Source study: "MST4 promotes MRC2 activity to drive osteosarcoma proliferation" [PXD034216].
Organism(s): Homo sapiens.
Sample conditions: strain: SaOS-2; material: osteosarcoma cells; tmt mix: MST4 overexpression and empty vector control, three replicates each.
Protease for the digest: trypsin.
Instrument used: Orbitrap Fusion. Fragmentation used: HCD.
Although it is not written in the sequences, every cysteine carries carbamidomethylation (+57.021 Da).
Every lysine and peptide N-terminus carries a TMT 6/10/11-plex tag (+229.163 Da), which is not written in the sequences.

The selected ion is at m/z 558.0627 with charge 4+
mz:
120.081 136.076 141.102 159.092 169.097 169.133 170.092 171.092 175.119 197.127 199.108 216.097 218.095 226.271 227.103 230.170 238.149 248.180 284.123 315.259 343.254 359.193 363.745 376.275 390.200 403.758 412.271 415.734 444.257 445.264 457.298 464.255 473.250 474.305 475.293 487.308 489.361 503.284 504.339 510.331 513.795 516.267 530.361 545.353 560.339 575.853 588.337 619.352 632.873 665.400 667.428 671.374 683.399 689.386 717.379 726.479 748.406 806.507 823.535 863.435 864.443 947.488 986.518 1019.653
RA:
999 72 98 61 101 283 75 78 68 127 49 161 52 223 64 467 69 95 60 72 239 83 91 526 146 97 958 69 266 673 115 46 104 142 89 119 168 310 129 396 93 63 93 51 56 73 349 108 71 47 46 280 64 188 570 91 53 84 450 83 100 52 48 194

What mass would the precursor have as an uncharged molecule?
2228.222 Da, obtained as 4 × (m/z − 1.00728).

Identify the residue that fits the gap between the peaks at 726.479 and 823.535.
For a gap of 97.056, the match is proline (P), with residue mass 97.053.

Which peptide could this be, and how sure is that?
LMNEFTNMPVPPKPR, probability 99%

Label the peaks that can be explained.
120.08 = imm(F), 169.13 = PV-CO internal, 175.12 = y1, 197.13 = PV internal, 216.10 = TN internal, 230.17 = cleaved tag, 315.26 = a1, 343.25 = b1, 363.75 = y4^2, 403.76 = y5-NH3^2, 412.27 = y5^2, 510.33 = y7^2, 560.34 = a3, 575.85 = y8^2, 588.34 = b3, 632.87 = y9^2, 683.40 = y10^2, 689.39 = a4, 717.38 = b4, 726.48 = y4, 806.51 = y5-NH3, 823.54 = y5, 864.44 = b5, 947.49 = b6-H2O, 1019.65 = y7

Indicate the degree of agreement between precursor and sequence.
+0.1 ppm, based on a calculated m/z of 558.0627.

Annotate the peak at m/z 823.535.
The peak at m/z 823.535 is the ion y5, which here means the last 5 residues (PPKPR), charge 1+.